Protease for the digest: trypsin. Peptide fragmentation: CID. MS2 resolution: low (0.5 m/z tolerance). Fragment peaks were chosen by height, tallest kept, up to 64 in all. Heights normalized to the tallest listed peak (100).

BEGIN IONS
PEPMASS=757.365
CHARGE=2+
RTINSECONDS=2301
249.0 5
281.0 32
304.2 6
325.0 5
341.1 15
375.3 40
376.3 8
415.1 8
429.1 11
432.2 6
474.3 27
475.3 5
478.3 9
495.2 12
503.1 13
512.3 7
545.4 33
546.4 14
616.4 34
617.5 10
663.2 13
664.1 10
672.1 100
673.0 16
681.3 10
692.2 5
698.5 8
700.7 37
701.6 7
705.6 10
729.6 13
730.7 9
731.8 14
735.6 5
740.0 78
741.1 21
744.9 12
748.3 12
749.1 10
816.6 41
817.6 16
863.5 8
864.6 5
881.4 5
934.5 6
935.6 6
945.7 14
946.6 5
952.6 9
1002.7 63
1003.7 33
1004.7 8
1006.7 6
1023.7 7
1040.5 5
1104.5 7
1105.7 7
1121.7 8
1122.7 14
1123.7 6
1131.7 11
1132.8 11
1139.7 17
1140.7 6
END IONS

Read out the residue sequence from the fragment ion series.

Precursor m/z 757.365 at 2+ works out to 1512.715 Da neutral mass.

y series (read from the C-terminus; start 19.018, water plus a proton):
y2 304.2: +285.2 = possibly E + R, or V + W (order not shown)
y3 375.3: +71.1 = A
y4 474.3: +99.0 = V
y5 545.4: +71.1 = A
y6 616.4: +71.0 = A
y7 729.6: +113.2 = L/I
y8 816.6: +87.0 = S
y9 945.7: +129.1 = E
y10 1002.7: +57.0 = G
y11 1131.7: +129.0 = E
Intact peptide (MH+) less the final y ion: 382.0 = a gap that this step does not resolve

We read the b series from the N-terminus, starting from a proton (1.007):
b ion 512.3: +511.3 = a gap that this step does not resolve
b ion 698.5: +186.2 = possibly W, or A + D, or E + G, or S + V (order not shown)
b ion 1040.5: +342.0 = possibly R + W (order not shown)
b ion 1139.7: +99.2 = V
From the last b ion up to MH+ less water: 356.0 = a gap that this step does not resolve

Combined: (382.0 Da)EGESLAAVA(285.2 Da). These steps give only the mass of each gap. I and L are not distinguished.

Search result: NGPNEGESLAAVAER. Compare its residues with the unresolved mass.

Gap 382.0 -> NGPN (382.160)
Gap 285.2 -> ER (285.144)
Peptide mass: 1512.717 Da (calculated).

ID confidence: 99%
Fragment assignments: 304.2 y2 | 375.3 y3 | 474.3 y4 | 545.4 y5 | 616.4 y6 | 729.6 y7 | 816.6 y8 | 945.7 y9 | 1002.7 y10 | 1131.7 y11 | 672.1 y13++ | 700.7 y14++ | 512.3 b5 | 698.5 b7 | 1040.5 b11 | 1139.7 b12 | 495.2 b5-NH3 | 681.3 b7-NH3 | 881.4 b9-NH3 | 952.6 b10-NH3 | 1121.7 b12-H2O | 1122.7 b12-NH3 | 748.3 prec-H2O++ | 376.3 y3 isotope | 475.3 y4 isotope | 546.4 y5 isotope | 617.5 y6 isotope | 817.6 y8 isotope | 946.6 y9 isotope | 1003.7 y10 isotope | 1123.7 b12-NH3 isotope | 1140.7 b12 isotope